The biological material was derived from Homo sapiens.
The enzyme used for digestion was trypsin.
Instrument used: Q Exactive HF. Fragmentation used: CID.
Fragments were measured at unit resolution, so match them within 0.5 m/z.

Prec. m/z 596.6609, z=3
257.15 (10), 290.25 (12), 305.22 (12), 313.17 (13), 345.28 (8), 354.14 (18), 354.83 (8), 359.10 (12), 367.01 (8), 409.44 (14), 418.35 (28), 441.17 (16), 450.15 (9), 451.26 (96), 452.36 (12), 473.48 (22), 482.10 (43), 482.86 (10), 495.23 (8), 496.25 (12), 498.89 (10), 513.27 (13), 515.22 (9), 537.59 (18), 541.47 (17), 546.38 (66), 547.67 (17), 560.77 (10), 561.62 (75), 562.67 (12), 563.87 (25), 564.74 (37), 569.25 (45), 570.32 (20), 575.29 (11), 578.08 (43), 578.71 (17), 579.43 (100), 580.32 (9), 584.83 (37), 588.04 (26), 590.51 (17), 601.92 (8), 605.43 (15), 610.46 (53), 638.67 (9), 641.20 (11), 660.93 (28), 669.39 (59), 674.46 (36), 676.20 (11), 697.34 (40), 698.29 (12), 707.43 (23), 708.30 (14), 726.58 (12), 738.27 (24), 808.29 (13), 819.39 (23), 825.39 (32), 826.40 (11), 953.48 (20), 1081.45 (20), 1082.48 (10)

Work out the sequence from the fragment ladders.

Converting the precursor at m/z 596.6609 (3+) to neutral mass gives 1786.961 Da.

In the y series, reading runs from the C-terminus and begins at water plus a proton (19.018):
y1 451.26: +432.24 = K(+304.21)
y2 579.43: +128.17 = Q
y3 707.43: +128.00 = Q
Step from the last y ion to MH+: 1080.54 = a gap that this step does not resolve

Here is the b series, read from the N-terminus and starting from a proton (1.007):
b(n) 313.17: +312.16 = tentatively R + R
b(n) 441.17: +128.00 = Q
b(n) 569.25: +128.08 = Q
b(n) 697.34: +128.09 = Q
b(n) 825.39: +128.05 = Q
b(n) 953.48: +128.09 = Q
b(n) 1081.45: +127.97 = Q
Between the last b ion and the whole peptide (MH+ - H2O): 688.51 = a gap that this step does not resolve

So far the sequence reads (312.16 Da)QQQQQQQQK(tmtpro), with masses in place of the unread parts.

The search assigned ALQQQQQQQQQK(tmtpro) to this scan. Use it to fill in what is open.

Gap 312.16 -> ALQ (312.180)
Peptide mass: 1786.961 Da (calculated).

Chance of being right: 0.99
What each peak is: y2^2 290.25; b3 313.17; y3-H2O^2 345.28; y4^2 418.35; b4 441.17; y1 451.26; y1 M+1 452.36; b9^2 541.47; y6^2 546.38; b5 569.25; b5 M+1 570.32; y2 579.43; y2 M+1 580.32; b10^2 605.43; y7^2 610.46; b11^2 669.39; y8^2 674.46; b6 697.34; b6 M+1 698.29; y3 707.43; b7 825.39; b7 M+1 826.40; b8 953.48; b9 1081.45; b9 M+1 1082.48